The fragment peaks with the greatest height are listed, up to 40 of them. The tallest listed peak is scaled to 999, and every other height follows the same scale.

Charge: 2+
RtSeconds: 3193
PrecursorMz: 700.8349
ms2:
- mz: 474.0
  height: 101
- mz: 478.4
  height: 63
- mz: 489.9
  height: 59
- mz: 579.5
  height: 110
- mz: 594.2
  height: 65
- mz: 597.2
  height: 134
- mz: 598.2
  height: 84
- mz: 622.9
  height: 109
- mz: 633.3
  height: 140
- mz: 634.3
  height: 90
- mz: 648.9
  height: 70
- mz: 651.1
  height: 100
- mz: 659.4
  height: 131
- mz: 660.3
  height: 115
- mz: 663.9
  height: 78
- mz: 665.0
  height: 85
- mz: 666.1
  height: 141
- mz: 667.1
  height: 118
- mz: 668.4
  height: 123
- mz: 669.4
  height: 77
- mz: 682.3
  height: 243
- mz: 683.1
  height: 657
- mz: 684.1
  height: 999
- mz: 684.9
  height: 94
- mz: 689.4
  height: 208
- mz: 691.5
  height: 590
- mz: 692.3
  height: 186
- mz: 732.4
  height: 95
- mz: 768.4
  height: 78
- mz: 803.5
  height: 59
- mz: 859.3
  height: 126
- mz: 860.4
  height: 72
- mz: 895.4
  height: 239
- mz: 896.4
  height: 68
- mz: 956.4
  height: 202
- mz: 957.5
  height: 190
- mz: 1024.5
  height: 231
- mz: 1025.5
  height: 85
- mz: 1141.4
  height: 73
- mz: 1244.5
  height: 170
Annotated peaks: y5 = 633.3, y6 = 732.4, y7 = 895.4, y8 = 1024.5, y9^2 = 594.2, y10 = 1244.5, y10^2 = 622.9, b7 = 768.4, b10 = 1141.4, precursor-18^2 = 691.5, y7 iso1 = 896.4, y8 iso1 = 1025.5
Peptide call: GVGYEYVEEDLK (prob. 0.99)
Modifications: none
Monoisotopic mass: 1399.6507 Da
Error: +3.2 ppm
Intensity explained: 29%
Bonds covered: 7 of 11

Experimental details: Peptides were produced with trypsin as the protease. The peptide ions were fragmented by CID. Expect fragment mass errors of up to 0.5 m/z.